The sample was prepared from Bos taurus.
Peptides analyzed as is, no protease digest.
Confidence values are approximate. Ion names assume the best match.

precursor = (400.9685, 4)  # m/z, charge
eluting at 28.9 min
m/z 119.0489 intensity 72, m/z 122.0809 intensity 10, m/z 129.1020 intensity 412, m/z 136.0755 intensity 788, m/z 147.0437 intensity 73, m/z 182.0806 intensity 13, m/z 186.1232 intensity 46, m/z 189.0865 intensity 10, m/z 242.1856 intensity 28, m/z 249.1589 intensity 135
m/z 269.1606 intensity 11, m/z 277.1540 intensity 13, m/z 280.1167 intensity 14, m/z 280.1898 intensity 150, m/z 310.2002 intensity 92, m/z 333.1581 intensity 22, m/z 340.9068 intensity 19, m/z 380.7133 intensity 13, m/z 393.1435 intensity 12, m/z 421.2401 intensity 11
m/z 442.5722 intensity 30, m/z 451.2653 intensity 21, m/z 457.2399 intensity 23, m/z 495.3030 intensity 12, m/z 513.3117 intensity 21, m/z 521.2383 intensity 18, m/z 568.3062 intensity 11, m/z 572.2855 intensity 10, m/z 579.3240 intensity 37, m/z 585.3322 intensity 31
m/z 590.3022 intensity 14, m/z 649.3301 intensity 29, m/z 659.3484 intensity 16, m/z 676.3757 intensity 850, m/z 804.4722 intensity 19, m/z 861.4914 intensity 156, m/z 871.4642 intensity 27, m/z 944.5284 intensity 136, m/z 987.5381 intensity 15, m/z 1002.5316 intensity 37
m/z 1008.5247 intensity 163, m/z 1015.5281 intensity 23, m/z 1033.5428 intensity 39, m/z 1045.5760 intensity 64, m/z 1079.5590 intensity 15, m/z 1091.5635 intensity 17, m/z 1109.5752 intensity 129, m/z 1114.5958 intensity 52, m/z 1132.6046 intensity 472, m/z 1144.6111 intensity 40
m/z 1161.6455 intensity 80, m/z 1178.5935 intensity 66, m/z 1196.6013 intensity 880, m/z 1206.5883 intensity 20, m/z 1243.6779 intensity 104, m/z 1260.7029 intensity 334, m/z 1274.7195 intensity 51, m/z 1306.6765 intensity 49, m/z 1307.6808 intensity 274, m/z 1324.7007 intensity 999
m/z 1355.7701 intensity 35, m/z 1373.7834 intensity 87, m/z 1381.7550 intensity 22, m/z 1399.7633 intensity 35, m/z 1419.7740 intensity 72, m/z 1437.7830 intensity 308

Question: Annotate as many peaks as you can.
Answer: y1+ at 182.0806 | y3+ at 451.2653 | y4+ at 579.3240 | y5+ at 676.3757 | y6+ at 804.4722 | y7+ at 861.4914 | y8+ at 1008.5247 | y9+ at 1109.5752 | y10+ at 1196.6013 | y11+ at 1324.7007 | y12+ at 1437.7830 | b2+ at 277.1540 | b12+ at 1419.7740 | y5-NH3+ at 659.3484 | y8-CH4SO+ at 944.5284 | y9-CH4SO+ at 1045.5760 | y9-H2O+ at 1091.5635 | y10-CH4SO+ at 1132.6046 | y10-H2O+ at 1178.5935 | y11-CH4SO+ at 1260.7029 | y11-NH3+ at 1307.6808 | y12-CH4SO+ at 1373.7834 | b12-CH4SO+ at 1355.7701 | a2+ at 249.1589 | internal GK at 186.1232 | internal ST at 189.0865 | internal IK at 242.1856 | internal M[Oxidation]GK at 333.1581 | internal STM[Oxidation]G at 393.1435 | internal PQRL at 495.3030 | Y immonium at 136.0755

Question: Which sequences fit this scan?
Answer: {"YIKSTM[Oxidation]GKPQRLY": 0.99}

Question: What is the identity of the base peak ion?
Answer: It is y11+ at m/z 1324.7007: the last 11 residues (KSTMGKPQRLY), charge 1+.

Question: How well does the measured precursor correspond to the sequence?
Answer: Using the theoretical m/z of 400.9684, one obtains an error of +0.4 ppm.

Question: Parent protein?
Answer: Large ribosomal subunit protein uL1 (RPL10A, Q5E9E6), residues 205 to 217; the same sequence is also encoded elsewhere (other genes: 1).

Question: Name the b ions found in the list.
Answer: b2 and b12.